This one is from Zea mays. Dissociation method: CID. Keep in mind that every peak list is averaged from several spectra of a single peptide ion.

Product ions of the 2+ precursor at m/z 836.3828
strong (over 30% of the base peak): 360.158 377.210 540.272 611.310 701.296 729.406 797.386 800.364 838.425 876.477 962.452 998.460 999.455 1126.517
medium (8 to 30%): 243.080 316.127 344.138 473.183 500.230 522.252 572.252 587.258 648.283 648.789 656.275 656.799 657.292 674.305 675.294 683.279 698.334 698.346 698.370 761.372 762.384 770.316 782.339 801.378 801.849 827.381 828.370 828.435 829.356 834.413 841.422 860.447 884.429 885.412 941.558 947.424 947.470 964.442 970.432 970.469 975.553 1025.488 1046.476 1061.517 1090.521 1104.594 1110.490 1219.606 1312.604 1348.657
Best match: EMVWQNSWAYTTR
Chance of being right: 0.99
Chemical formula: C75H106N20O22S
Calculated monoisotopic mass: 1670.7511 Da
Bond coverage: 8 of 12
Order not fixed by the main ion series: E1-V3, T11-R13
Interpreted peaks: 243.080 is b(2)-H2O, 360.158 is b(3), 377.210 is y(3), 540.272 is y(4), 611.310 is y(5), 648.283 is y(10)-NH3++, 656.275 is b(5)-H2O, 656.799 is y(10)++, 657.292 is y(10)++ M+1, 770.316 is b(6)-H2O, 797.386 is y(6), 884.429 is y(7), 998.460 is y(8), 1126.517 is y(9), 1312.604 is y(10)